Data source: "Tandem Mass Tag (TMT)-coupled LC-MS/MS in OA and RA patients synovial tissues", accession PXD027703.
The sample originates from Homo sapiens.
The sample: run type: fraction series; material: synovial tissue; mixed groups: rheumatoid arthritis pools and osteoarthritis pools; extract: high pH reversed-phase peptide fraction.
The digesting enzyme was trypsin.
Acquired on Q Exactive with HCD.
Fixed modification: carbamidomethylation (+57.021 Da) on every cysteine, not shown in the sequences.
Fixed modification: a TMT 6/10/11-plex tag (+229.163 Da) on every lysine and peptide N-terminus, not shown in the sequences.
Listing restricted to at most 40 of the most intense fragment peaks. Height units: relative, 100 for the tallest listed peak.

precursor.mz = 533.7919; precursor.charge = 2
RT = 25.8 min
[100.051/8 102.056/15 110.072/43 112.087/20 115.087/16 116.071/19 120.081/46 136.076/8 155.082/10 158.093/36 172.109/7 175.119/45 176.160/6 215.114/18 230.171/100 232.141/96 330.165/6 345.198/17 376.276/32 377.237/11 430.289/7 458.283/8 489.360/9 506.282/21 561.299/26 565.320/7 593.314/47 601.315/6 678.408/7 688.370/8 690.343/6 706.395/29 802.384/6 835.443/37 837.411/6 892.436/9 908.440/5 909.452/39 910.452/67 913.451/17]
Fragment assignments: 175.119 [y1], 232.141 [y2], 561.299 [y5], 690.343 [y6], 377.237 [b1], 506.282 [b2], 593.314 [b3], 706.395 [b4], 835.443 [b5], 158.093 [y1-NH3], 215.114 [y2-NH3], 565.320 [a3], 330.165 [internal ESL], 102.056 [E immonium], 112.087 [R-NH3 immonium], 120.081 [F immonium], 230.171 [intact tag]
Top candidate: FESLEGR (prob. 99%)
PTMs: only the fixed ones; Cleavages seen: 6 of 6; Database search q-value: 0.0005; Source protein: Scavenger receptor class A member 3 (SCARA3, Q6AZY7); Protein's organism: Homo sapiens; Precursor neutral mass: 1065.569 Da; Stretches of unproven order: none